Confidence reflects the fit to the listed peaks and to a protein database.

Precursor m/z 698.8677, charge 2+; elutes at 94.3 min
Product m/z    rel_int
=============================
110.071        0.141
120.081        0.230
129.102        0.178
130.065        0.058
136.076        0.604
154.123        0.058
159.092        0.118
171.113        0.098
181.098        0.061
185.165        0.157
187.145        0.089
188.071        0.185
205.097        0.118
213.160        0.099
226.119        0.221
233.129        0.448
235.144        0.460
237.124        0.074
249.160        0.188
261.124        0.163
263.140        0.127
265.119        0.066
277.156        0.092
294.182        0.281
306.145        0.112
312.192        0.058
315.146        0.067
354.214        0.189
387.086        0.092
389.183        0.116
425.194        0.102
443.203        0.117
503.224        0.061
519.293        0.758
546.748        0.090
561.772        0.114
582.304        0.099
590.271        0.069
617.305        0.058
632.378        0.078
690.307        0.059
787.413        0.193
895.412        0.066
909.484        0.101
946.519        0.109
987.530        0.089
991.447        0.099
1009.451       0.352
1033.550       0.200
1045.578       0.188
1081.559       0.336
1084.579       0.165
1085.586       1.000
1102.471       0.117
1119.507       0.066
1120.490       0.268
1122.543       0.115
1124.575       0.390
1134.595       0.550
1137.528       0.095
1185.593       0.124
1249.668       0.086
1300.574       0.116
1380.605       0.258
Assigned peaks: 294.182 y2 +KF; 519.293 y4 +PQ; 632.378 y5 +I; 946.519 y7 +WQ; 1033.550 y8 +S; 1134.595 y9 +T; 263.140 b2 +VY; 277.156 y2-NH3; 235.144 a2; 354.214 PQK internal; 120.081 immonium F; 136.076 immonium Y; 159.092 immonium W
Matches: {"VYTSWQIPQKF": 0.99}
Mods: none | Elemental formula: C68H97N15O17 | Theoretical neutral mass: 1395.7187 Da | Error: +1.5 ppm | Explained intensity: 33% | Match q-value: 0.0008 | Source protein: C-C motif chemokine 18 (CCL18, P55774) | Position in protein: 33-43 | Protein's organism: Homo sapiens | Order taken from the database: V1-Y2, W5-Q6, P8-Q9, K10-F11
Likely co-fragmented peptide: PYQNGFTFHTW [z=2] - 205.097 y1; 261.124 b2; 306.145 y2; 389.183 b3; 443.203 y3; 503.224 b4; 590.271 y4; 895.412 y7; 1009.451 y8; 1300.574 y10

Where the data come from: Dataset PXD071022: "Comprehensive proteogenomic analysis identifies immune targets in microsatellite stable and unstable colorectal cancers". The sample was sourced from Homo sapiens. Conditions of this sample: material: primary tumor tissue (colon); clinical group: colorectal adenocarcinoma; extract: HLA class I peptides (W6/32 immunoprecipitation). Was there a digestion step? No, the peptides were measured without protease treatment. Instrument of acquisition: Orbitrap Ascend.